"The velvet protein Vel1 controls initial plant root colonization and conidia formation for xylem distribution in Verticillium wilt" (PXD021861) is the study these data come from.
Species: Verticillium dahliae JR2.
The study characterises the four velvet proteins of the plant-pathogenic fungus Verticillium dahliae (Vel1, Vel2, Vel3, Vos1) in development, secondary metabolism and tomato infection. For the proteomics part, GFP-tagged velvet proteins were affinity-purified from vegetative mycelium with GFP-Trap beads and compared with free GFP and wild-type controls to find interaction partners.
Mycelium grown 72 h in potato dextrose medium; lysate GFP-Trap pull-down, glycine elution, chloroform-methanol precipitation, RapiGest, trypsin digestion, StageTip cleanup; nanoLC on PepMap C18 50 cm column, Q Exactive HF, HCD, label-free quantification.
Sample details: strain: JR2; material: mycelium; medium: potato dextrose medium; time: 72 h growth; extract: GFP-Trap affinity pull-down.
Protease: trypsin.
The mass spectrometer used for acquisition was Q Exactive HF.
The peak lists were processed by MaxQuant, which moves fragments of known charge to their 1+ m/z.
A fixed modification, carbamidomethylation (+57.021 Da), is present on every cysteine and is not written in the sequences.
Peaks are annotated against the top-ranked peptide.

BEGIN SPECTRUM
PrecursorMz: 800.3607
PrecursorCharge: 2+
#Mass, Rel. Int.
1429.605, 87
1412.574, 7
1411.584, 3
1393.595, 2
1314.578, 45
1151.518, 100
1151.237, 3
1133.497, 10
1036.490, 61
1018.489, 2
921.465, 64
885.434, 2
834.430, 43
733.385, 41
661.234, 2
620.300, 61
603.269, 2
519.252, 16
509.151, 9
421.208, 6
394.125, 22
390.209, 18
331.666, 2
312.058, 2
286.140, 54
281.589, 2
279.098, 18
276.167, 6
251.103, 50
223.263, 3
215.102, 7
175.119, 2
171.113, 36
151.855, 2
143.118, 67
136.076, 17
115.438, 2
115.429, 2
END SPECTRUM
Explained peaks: immonium Y = 136.076 | a2 = 143.118 | b2 = 171.113 | y1 = 175.119 | internal VD = 215.102 | internal DY-CO = 251.103 | y2 = 276.167 | internal DY = 279.098 | b3 = 286.140 | y3 = 390.209 | internal DYD = 394.125 | internal DYDD = 509.151 | y4 = 519.252 | y5-NH3 = 603.269 | y5 = 620.300 | y6 = 733.385 | y7 = 834.430 | y8 = 921.465 | y9-H2O = 1018.489 | y9 = 1036.490 | y10-H2O = 1133.497 | y10 = 1151.518 | y11 = 1314.578 | y12-NH3 = 1412.574 | y12 = 1429.605
Putative IDs:
1. AVDYDDSTLTENTR (prob. 0.99)
Modifications: none; Elemental formula: C65H102N18O29; Theoretical neutral mass: 1598.7060 Da; Precursor mass error: +0.5 ppm; Intensity explained: 97%; Bonds covered: 12 of 13; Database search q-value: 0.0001; Precursor neutral mass: 1598.707 Da; Residues the ladder does not order: A1-V2